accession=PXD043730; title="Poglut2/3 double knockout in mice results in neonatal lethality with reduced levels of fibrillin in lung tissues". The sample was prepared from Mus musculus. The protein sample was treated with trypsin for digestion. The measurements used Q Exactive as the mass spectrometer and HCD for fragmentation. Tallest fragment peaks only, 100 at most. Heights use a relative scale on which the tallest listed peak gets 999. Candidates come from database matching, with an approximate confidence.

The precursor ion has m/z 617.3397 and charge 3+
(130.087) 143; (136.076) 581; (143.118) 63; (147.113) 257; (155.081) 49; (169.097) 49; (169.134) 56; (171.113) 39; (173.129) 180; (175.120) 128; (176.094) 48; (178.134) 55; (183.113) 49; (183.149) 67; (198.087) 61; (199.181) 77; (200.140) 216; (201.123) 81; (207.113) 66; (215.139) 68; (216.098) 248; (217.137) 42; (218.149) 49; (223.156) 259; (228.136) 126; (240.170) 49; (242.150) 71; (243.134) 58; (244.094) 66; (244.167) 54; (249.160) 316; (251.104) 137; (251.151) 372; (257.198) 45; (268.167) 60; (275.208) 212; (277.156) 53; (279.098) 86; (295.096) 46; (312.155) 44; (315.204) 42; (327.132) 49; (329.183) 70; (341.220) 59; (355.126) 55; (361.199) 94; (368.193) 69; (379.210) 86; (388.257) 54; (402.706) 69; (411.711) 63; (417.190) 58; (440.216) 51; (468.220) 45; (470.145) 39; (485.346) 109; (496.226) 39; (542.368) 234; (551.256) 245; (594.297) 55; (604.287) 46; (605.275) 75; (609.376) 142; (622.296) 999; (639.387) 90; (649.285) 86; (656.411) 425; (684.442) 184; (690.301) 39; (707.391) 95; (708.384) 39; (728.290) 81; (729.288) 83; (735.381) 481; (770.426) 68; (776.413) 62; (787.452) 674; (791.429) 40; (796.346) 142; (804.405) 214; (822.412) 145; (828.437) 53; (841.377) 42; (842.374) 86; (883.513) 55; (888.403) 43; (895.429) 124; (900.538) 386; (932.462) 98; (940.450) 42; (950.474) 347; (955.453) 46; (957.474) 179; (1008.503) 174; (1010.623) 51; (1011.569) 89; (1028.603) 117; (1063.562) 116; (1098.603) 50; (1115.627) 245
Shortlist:
- HLQGDALSQLMNGPIKK [0.99]
PTMs: none; Molecular formula: C80H136N24O24S; Theoretical neutral mass: 1848.9880 Da; Intensity explained: 62%; Cleavages seen: 13 of 16; Protein match: Retinoid-inducible serine carboxypeptidase (Scpep1, Q920A5); Position in protein: 303-319; Taxon: Mus musculus; Neutral mass: 1848.997 Da
Peaks accounted for:
130.087 → y1-NH3
147.113 → y1
155.081 → int(GP)
173.129 → int(LS-CO)
183.113 → int(LS-H2O)
198.087 → int(SQ-H2O)
201.123 → int(LS)
216.098 → int(SQ)
223.156 → a2
242.150 → int(LQ)
244.094 → int(GDA)
251.151 → b2
257.198 → y2-H2O
268.167 → int(GPI)
275.208 → y2
329.183 → int(LSQ)
361.199 → b3-H2O
368.193 → b7++
379.210 → b3
402.706 → b8-H2O++
411.711 → b8++
485.346 → y4
542.368 → y5
551.256 → b5
594.297 → a6
604.287 → b6-H2O
605.275 → b6-NH3
622.296 → b6
639.387 → y6-NH3
656.411 → y6
735.381 → b7
770.426 → y7-NH3
787.452 → y7
791.429 → y15-H2O++
804.405 → b8-H2O
822.412 → b8
883.513 → y8-NH3
900.538 → y8
932.462 → b9-H2O
950.474 → b9
1011.569 → y9-NH3
1028.603 → y9
1063.562 → b10
1098.603 → y10-NH3
1115.627 → y10